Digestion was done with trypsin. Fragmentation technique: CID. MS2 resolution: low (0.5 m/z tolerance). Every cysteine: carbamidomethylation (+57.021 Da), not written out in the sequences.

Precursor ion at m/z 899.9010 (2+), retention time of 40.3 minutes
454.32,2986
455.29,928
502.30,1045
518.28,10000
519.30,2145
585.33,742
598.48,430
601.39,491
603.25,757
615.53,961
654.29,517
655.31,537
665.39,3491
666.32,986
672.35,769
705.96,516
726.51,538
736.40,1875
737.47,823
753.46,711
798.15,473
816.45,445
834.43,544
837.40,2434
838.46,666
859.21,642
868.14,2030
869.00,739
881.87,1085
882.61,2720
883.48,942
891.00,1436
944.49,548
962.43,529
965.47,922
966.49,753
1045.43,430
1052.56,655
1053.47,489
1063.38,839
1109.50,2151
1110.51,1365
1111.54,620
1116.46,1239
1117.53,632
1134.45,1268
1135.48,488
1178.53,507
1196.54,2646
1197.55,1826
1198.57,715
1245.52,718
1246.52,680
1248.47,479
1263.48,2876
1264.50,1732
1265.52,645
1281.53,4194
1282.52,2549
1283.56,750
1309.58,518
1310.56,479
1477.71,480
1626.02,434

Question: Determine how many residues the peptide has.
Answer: Residue count: 17.

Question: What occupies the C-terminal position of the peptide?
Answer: R, that is, arginine.

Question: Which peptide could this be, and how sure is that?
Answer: SDDATLSGSQTAM(+15.99)PVM(+15.99)R, probability 0.99

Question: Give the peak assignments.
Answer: y4 518.28, b13 1281.53, y5 665.39, b13-H2O 1263.48, y11 1196.54, b13 M+1 1282.52, y7 837.40, y10 1109.50, y4 M+1 519.30, y6 736.40, y11 M+1 1197.55, precursor-H2O²⁺ 891.00, y10 M+1 1110.51, b12 1134.45, b12-H2O 1116.46, y5 M+1 666.32, y8 965.47, b11 1063.38, y6 M+1 737.47, b7-H2O 672.35, b6 603.25, b6-H2O 585.33, y7 M+1 838.46, y9 1052.56, b10-H2O 944.49, b9 834.43, y12²⁺ 655.31, b10 962.43, y12 1309.58, y13²⁺ 705.96, y11-H2O 1178.53, y9 M+1 1053.47, b12 M+1 1135.48, b15 1477.71, y12 M+1 1310.56, b9-H2O 816.45, b11-H2O 1045.43

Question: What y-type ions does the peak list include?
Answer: y4, y5, y6, y7, y8, y9, y10, y11, y12 and y13.

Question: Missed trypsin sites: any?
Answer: None were missed.

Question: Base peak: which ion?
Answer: Identity of m/z 518.28: y4 - the last 4 residues (PVMR), charge 1+.

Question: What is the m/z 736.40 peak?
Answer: For m/z 736.40, the assignment is y6: the last 6 residues (AMPVMR), charge 1+.